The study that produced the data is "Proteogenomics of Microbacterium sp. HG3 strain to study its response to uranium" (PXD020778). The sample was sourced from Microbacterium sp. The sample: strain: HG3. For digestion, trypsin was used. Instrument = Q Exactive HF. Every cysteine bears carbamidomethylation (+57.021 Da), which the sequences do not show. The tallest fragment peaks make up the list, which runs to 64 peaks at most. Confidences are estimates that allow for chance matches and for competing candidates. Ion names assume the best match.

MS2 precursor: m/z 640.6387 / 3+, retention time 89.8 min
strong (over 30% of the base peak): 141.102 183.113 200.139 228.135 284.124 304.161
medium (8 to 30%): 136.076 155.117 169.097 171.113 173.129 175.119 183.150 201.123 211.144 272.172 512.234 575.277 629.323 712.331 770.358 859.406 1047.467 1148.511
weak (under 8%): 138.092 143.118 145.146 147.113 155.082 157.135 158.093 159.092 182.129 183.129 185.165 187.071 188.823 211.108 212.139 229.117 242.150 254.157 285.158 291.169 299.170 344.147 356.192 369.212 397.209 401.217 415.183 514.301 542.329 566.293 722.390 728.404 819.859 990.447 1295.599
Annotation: 175.119 y1 +R, 304.161 y2 +E, 575.277 y5 +GVD, 712.331 y6 +H, 859.406 y7 +F, 990.447 y8 +M, 1047.467 y9 +G, 1148.511 y10 +T, 1295.599 y11 +F, 819.859 y14^2 +DLD, 211.144 b2 +LP, 397.209 b4 +AD, 158.093 y1-NH3, 183.150 a2, 369.212 a4, 284.124 int. PAD, 344.147 int. DLD, 415.183 int. ADLD, 512.234 int. PADLD
Putative peptide: LPADLDFTGMFHGVDER
Posterior probability: 99%
Formula: C85H126N22O27S
Monoisotopic mass: 1918.8883 Da
Precursor mass error: +3.1 ppm
Matched intensity: 41%
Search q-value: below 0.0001
Observed mass: 1918.894 Da
Order taken from the database: L1-P2, L5-D6, G13-D15